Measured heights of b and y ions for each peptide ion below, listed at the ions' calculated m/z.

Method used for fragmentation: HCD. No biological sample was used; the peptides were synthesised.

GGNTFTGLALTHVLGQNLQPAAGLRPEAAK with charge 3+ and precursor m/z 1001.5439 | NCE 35
115.050 / 386 b2; 147.113 / 1096 y1; 218.150 / 297 y2; 229.093 / 884 b3;
330.141 / 1197 b4; 477.209 / 316 b5; 515.282 / 780 y5; 540.812 / 1911 y11^2+;
671.383 / 474 y6; 841.489 / 965 y8; 912.526 / 1262 y9; 983.563 / 850 y10;
985.550 / 519 y19^2+; 1036.074 / 406 y20^2+; 1080.616 / 9999 y11; 1092.616 / 590 y21^2+;
1128.135 / 826 y22^2+; 1208.675 / 1231 y12; 1213.187 / 837 y24^2+; 1263.711 / 960 y25^2+;
1269.659 / 488 b13; 1337.245 / 600 y26^2+; 1435.802 / 786 y14; 1620.882 / 893 y16

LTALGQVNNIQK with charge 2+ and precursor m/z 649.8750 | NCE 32
147.113 / 1038 y1; 215.139 / 1476 b2; 275.171 / 996 y2; 286.176 / 1999 b3;
388.255 / 335 y3; 502.298 / 1055 y4; 507.291 / 392 y9^2+; 616.341 / 2820 y5;
715.410 / 2553 y6; 843.468 / 1615 y7; 900.490 / 9999 y8; 1013.574 / 3142 y9;
1084.611 / 2907 y10; 1185.659 / 316 y11

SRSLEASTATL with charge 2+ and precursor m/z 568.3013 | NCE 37
132.102 / 4043 y1; 233.150 / 9999 y2; 244.140 / 767 b2; 287.153 / 454 b5^2+;
304.187 / 157 y3; 322.672 / 1478 b6^2+; 331.172 / 523 b3; 366.188 / 533 b7^2+;
416.712 / 103 b8^2+; 444.257 / 1138 b4; 502.754 / 546 b10^2+; 573.299 / 6957 b5;
644.336 / 5976 b6; 731.368 / 3967 b7; 805.430 / 1255 y8; 832.416 / 6528 b8;
903.453 / 7128 b9; 1004.501 / 1186 b10

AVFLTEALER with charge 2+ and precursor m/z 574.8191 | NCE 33
171.113 / 3972 b2; 175.119 / 1209 y1; 304.162 / 571 y2; 309.166 / 19 y5^2+;
318.181 / 3969 b3; 359.690 / 220 y6^2+; 416.232 / 90 y7^2+; 417.246 / 835 y3;
431.265 / 235 b4; 488.283 / 2690 y4; 489.766 / 121 y8^2+; 532.313 / 101 b5;
617.325 / 2710 y5; 661.356 / 25 b6; 718.373 / 9999 y6; 732.393 / 30 b7;
831.457 / 3945 y7; 978.525 / 5229 y8; 1077.594 / 35 y9

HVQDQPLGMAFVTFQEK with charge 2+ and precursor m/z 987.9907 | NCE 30
147.113 / 806 y1; 237.135 / 9999 b2; 276.155 / 1070 y2; 365.193 / 657 b3;
404.214 / 1839 y3; 480.220 / 5219 b4; 503.742 / 788 b9^2+; 539.261 / 1039 b10^2+;
551.282 / 2671 y4; 608.279 / 8222 b5; 652.330 / 4231 y5; 751.398 / 2488 y6;
818.416 / 1838 b7; 898.467 / 2331 y7; 969.504 / 2878 y8; 1006.477 / 1031 b9;
1077.515 / 2204 b10; 1157.566 / 3581 y10; 1224.583 / 2152 b11; 1270.650 / 802 y11;
1323.651 / 2049 b12; 1367.703 / 9750 y12; 1495.761 / 833 y13; 1610.788 / 793 y14;
1738.847 / 3059 y15

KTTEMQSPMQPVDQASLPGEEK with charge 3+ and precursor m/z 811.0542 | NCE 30
147.113 / 291 y1; 203.103 / 97 y3^2+; 230.150 / 122 b2; 276.155 / 798 y2;
280.140 / 62 y5^2+; 331.198 / 133 b3; 360.173 / 66 b6^2+; 403.689 / 272 b7^2+;
405.198 / 180 y3; 452.216 / 762 b8^2+; 460.240 / 458 b4; 462.219 / 544 y4;
479.746 / 248 y9^2+; 517.736 / 198 b9^2+; 559.272 / 9999 y5; 581.765 / 447 b10^2+;
591.281 / 529 b5; 630.292 / 386 b11^2+; 635.320 / 2416 y12^2+; 672.356 / 1117 y6;
679.826 / 98 b12^2+; 719.339 / 994 b6; 737.339 / 108 b13^2+; 759.388 / 2450 y7;
801.369 / 62 b14^2+; 806.371 / 2505 b7; 813.396 / 179 y15^2+; 830.425 / 1892 y8;
836.887 / 126 b15^2+; 903.424 / 189 b8; 958.484 / 900 y9; 1034.464 / 1451 b9;
1073.511 / 2401 y10; 1101.506 / 58 y20^2+; 1162.523 / 2549 b10; 1172.579 / 443 y11;
1269.632 / 2690 y12; 1358.644 / 185 b12; 1397.691 / 55 y13; 1473.671 / 118 b13

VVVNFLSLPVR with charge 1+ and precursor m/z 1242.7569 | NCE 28
175.119 / 8368 y1; 199.144 / 1172 b2; 371.240 / 9999 y3; 412.255 / 2434 b4;
484.324 / 3752 y4; 559.324 / 4982 b5; 571.356 / 1677 y5; 672.408 / 3454 b6;
684.440 / 2008 y6; 759.440 / 3017 b7; 831.509 / 2038 y7; 872.524 / 4477 b8

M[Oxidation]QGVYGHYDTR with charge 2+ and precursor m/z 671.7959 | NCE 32
175.119 / 924 y1; 276.101 / 2712 b2; 276.167 / 9999 y2; 333.123 / 2077 b3;
346.162 / 290 y5^2+; 374.672 / 173 y6^2+; 391.194 / 701 y3; 432.191 / 1249 b4;
456.204 / 644 y7^2+; 534.249 / 507 y9^2+; 554.257 / 1089 y4; 595.254 / 236 b5;
598.278 / 242 y10^2+; 691.316 / 1113 y5; 748.337 / 4255 y6; 789.335 / 369 b7;
911.401 / 6991 y7; 952.398 / 164 b8; 1010.469 / 1193 y8; 1067.490 / 6035 y9;
1195.549 / 395 y10

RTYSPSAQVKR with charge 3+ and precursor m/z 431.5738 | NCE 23
175.119 / 1451 y1; 265.674 / 1714 y4^2+; 301.193 / 2893 y5^2+; 303.156 / 840 b5^2+;
303.214 / 3017 y2; 346.672 / 1305 b6^2+; 382.190 / 1198 b7^2+; 393.235 / 5380 y7^2+;
402.282 / 6132 y3; 421.219 / 2322 b3; 436.751 / 1223 y8^2+; 446.220 / 965 b8^2+;
508.251 / 9999 b4; 530.341 / 8300 y4; 568.807 / 1161 y10^2+; 601.378 / 5454 y5;
688.410 / 3513 y6; 692.336 / 5014 b6; 763.373 / 3335 b7; 785.463 / 1899 y7;
891.432 / 1944 b8; 990.500 / 623 b9

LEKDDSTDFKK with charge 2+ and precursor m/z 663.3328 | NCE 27
147.113 / 1598 y1; 243.134 / 1875 b2; 275.208 / 751 y2; 371.229 / 389 b3;
422.276 / 2536 y3; 486.256 / 1098 b4; 537.303 / 200 y4; 542.269 / 9999 y9^2+;
590.280 / 471 b10^2+; 601.283 / 1154 b5; 606.791 / 3132 y10^2+; 638.351 / 202 y5;
688.315 / 232 b6; 725.383 / 1319 y6; 789.362 / 175 b7; 840.410 / 1449 y7;
904.389 / 1938 b8; 955.437 / 4411 y8; 1051.458 / 1156 b9; 1083.532 / 3098 y9;
1179.553 / 1117 b10; 1212.574 / 350 y10